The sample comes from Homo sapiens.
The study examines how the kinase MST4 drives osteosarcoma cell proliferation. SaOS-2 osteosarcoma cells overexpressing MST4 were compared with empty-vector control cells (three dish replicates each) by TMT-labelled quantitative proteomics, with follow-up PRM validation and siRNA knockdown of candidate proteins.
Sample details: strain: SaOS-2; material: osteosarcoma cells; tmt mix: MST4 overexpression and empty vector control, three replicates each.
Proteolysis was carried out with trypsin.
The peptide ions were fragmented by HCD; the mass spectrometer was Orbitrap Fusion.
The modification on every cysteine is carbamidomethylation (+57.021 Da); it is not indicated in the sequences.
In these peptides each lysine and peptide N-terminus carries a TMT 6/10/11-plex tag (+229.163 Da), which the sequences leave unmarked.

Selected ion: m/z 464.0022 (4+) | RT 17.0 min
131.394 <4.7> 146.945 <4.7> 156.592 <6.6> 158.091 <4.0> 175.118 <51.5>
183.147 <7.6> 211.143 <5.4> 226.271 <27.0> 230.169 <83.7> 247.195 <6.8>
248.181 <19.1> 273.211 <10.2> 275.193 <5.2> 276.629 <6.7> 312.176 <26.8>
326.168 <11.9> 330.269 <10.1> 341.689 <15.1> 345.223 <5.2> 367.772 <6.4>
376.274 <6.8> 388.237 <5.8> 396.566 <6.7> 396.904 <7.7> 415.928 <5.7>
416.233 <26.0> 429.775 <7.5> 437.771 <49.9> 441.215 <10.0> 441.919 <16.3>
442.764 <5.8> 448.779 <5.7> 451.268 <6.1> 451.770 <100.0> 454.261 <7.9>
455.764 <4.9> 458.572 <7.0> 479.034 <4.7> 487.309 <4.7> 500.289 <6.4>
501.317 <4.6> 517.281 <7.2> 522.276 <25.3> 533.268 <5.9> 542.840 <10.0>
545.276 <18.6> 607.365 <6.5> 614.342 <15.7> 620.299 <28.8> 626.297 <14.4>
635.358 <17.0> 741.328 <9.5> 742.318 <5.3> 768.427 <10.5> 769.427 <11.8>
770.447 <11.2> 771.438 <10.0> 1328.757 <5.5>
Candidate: GEEKPLDGQEHR
Conf.: 0.99
Modified residues: only the fixed ones
Mass error: -2.6 ppm
Matched intensity: 49%
Species: Homo sapiens
Measured neutral mass: 1851.980 Da
Residues whose order the peaks leave open: G1-E2, G8-Q9
Peak annotations:
y1: 175.12
y2: 312.18
y2 2+: 156.59
y3: 441.22
y5: 626.30
y6: 741.33
b2: 416.23
b3: 545.28
b4 2+: 451.77
b5 2+: 500.29
b7 2+: 614.34
y1-NH3: 158.09
y4-NH3 2+: 276.63
b4-H2O 2+: 442.76
a2: 388.24
a3: 517.28
PLD internal: 326.17
whole tag: 230.17